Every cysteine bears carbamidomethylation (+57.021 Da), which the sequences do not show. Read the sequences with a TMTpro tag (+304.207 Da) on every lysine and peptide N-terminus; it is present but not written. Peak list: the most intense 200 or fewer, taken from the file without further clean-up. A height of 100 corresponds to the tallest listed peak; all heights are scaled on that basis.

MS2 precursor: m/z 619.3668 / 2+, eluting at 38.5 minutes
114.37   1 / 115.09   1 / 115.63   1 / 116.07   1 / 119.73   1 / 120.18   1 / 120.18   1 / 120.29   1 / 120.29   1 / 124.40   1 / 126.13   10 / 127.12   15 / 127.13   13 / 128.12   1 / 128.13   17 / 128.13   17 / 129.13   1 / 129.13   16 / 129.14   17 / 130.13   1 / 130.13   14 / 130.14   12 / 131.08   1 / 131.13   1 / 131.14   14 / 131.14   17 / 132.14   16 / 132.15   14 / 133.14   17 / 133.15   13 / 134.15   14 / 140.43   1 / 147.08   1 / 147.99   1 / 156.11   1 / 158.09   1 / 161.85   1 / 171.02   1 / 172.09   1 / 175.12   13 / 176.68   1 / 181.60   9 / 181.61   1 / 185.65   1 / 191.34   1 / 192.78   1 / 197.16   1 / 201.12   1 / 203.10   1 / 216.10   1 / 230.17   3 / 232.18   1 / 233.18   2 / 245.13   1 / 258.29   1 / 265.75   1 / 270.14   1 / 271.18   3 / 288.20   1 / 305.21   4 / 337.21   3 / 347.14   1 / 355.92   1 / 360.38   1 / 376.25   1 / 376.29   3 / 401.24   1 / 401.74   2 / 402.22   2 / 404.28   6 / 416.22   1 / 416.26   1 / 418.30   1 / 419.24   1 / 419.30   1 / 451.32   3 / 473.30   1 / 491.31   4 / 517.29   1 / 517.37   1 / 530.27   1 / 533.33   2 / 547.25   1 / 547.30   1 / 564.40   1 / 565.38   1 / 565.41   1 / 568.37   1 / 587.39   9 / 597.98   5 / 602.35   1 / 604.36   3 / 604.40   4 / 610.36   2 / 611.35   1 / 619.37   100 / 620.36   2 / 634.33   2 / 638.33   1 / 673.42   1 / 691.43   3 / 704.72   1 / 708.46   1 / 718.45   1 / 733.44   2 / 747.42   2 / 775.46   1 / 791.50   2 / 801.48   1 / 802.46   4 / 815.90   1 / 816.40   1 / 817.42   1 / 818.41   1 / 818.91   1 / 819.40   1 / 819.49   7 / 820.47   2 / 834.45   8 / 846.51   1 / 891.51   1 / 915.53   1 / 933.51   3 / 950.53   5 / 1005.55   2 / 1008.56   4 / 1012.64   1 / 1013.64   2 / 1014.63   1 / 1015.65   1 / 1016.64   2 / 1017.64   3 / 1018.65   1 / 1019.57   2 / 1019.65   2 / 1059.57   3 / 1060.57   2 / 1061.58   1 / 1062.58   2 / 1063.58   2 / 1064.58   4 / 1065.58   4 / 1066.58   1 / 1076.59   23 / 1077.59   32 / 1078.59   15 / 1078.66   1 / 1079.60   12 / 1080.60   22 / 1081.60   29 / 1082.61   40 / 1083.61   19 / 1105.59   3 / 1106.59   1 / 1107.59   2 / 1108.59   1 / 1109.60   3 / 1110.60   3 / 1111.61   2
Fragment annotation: 175.12 = y1 +R, 288.20 = y2 +L, 419.24 = y3 +M, 547.30 = y4 +Q, 634.33 = y5 +S, 747.42 = y6 +L, 834.45 = y7 +S, 404.28 = b1 +V, 491.31 = b2 +S, 604.40 = b3 +L, 691.43 = b4 +S, 819.49 = b5 +Q, 950.53 = b6 +M, 158.09 = y1-NH3, 271.18 = y2-NH3, 402.22 = y3-NH3, 530.27 = y4-NH3, 817.42 = y7-NH3, 473.30 = b2-H2O, 673.42 = b4-H2O, 801.48 = b5-H2O, 802.46 = b5-NH3, 933.51 = b6-NH3, 376.29 = a1, 791.50 = a5, 610.36 = prec-H2O 2+, 619.37 = prec 2+, 347.14 = internal SQM, 416.22 = internal SLSQ, 305.21 = cleaved tag, 126.13 = reporter, 127.12 = reporter, 127.13 = reporter, 128.12 = reporter, 128.13 = reporter, 128.13 = reporter, 129.13 = reporter, 129.13 = reporter, 129.14 = reporter, 130.13 = reporter, 130.13 = reporter, 130.14 = reporter, 131.13 = reporter, 131.14 = reporter, 131.14 = reporter, 132.14 = reporter, 132.15 = reporter, 133.14 = reporter, 133.15 = reporter, 134.15 = reporter
Likeliest peptide: VSLSQMLR 99%
Mods: only the fixed ones
Monoisotopic mass: 1236.7185 Da
Mass error: +0.5 ppm
Matched intensity: 55%
Backbone bonds with an ion: 7 of 7
Source protein: Protein Noxp20 (Fam114a1, Q9D281)
Species: Mus musculus
Order not fixed by the main ion series: none

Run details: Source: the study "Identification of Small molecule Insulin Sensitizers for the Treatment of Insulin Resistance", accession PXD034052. The material is from Mus musculus. Recorded for this sample: multiplex: pooled TMTpro-16plex channels of mixed experimental conditions. Protease for the digest: trypsin. Which instrument and fragmentation? Orbitrap Eclipse and HCD.